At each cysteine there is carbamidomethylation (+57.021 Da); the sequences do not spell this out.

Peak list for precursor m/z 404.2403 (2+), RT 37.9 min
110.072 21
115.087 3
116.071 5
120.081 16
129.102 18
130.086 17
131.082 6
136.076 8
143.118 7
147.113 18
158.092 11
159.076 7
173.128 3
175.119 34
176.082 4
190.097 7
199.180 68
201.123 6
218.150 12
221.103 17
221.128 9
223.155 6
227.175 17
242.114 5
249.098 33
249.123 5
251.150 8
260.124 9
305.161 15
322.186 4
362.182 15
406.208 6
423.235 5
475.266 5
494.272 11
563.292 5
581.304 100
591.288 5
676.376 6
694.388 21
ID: LLSATFR, firm, 99%
Molecular formula: C37H62N10O10
Calculated monoisotopic mass: 806.4650 Da
Bond coverage: 6 of 6
Specificity: one end was not made by the enzyme
Annotation: immonium F = 120.081 | SA-28 internal = 131.082 | y1-17 = 158.092 | SA internal = 159.076 | LS-28 internal = 173.128 | y1 = 175.119 | a2 = 199.180 | LS internal = 201.123 | TF-28 internal = 221.128 | b2 = 227.175 | SAT-18 internal = 242.114 | TF internal = 249.123 | SAT internal = 260.124 | y2-17 = 305.161 | y2 = 322.186 | y3-17 = 406.208 | y3 = 423.235 | y4 = 494.272 | y5-18 = 563.292 | y5 = 581.304 | y6-18 = 676.376 | y6 = 694.388

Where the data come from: Species sampled: Synechococcus elongatus PCC 7942 = FACHB-805. Sample conditions: strain: PCC 7942; material: isolated thylakoid membranes; genotype: wild type; medium: BG11; treatment: growth light (40 µmol photons m-2 s-1); time: 14 days. Protease used: trypsin. Data acquired on Q Exactive.